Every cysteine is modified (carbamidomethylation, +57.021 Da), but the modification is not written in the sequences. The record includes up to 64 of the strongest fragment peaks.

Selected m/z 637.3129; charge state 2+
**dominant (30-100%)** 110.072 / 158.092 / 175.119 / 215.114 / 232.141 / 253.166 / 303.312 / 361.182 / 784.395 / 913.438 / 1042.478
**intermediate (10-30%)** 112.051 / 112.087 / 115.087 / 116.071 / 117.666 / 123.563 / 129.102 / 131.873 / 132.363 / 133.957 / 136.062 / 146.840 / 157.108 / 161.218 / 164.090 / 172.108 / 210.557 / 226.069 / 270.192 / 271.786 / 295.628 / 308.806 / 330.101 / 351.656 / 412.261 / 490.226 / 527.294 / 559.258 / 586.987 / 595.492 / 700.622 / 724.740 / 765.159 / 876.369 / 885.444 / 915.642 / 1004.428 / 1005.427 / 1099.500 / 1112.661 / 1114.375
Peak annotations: 175.12 = y1+ +R | 232.14 = y2+ +G | 361.18 = y3+ +E | 490.23 = y4+ +E | 876.37 = y7+ +EQE | 1004.43 = y8+ +Q | 270.19 = b2+ +LR | 527.29 = b4+ +QE | 784.40 = b6+ +QE | 913.44 = b7+ +E | 1042.48 = b8+ +E | 1099.50 = b9+ +G | 157.11 = y1-H2O+ | 158.09 = y1-NH3+ | 215.11 = y2-NH3+ | 253.17 = b2-NH3+ | 885.44 = a7+ | 112.09 = imm R-NH3 | 1005.43 = y8+ iso1
Suggested sequence: LRQEQEEEGR, 0.99
Chemical formula: C50H84N18O21
Monoisotopic mass: 1272.6058 Da
Explained intensity: 56%
Cleavages seen: 7 of 9
Protein match: Cytosolic acyl coenzyme A thioester hydrolase (Acot7, Q91V12)
Protein positions: 183-192
Protein's organism: Mus musculus
Specificity: one end was not made by the enzyme

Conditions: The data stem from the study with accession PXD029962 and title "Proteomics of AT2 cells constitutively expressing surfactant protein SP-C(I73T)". The sample was sourced from Mus musculus. Conditions of this sample: strain: C57BL/6J; material: isolated lung alveolar type 2 cells; genotype: Sftpc I73T knock-in with Emc3 deletion in AT2 cells (I73T/CreERT;Emc3 flox/flox). The peptides come from proteins digested with trypsin. Instrument: Q Exactive HF; fragmentation: HCD.